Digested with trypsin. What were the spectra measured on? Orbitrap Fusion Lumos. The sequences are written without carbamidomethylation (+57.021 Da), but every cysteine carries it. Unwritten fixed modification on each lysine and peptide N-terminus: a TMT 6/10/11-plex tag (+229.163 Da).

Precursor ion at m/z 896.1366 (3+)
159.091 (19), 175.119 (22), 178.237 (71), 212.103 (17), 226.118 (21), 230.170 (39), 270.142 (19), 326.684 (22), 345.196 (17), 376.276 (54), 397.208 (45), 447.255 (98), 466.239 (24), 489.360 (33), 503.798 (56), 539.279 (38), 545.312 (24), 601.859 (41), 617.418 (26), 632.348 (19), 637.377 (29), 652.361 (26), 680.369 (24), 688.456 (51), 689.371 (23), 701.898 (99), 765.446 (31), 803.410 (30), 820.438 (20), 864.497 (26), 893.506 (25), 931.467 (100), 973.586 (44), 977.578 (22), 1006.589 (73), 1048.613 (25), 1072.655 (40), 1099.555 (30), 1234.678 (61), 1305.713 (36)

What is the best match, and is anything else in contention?
  DLSSGNQPAGPGAAGEALALLTSFGR (confidence 99%)

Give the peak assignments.
y1 = 175.119 | int GPG = 212.103 | int PAG = 226.118 | intact tag = 230.170 | b1 = 345.196 | y4 = 466.239 | b3 = 545.312 | b4 = 632.348 | y6 = 680.369 | b5 = 689.371 | b6 = 803.410 | y8 = 864.497 | b7 = 931.467 | y9 = 977.578 | y10 = 1048.613 | b9 = 1099.555 | y12 = 1234.678 | y13 = 1305.713

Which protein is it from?
Extended synaptotagmin 1 (ESYT1, A0ABI7ZPZ3), residues 35 to 60.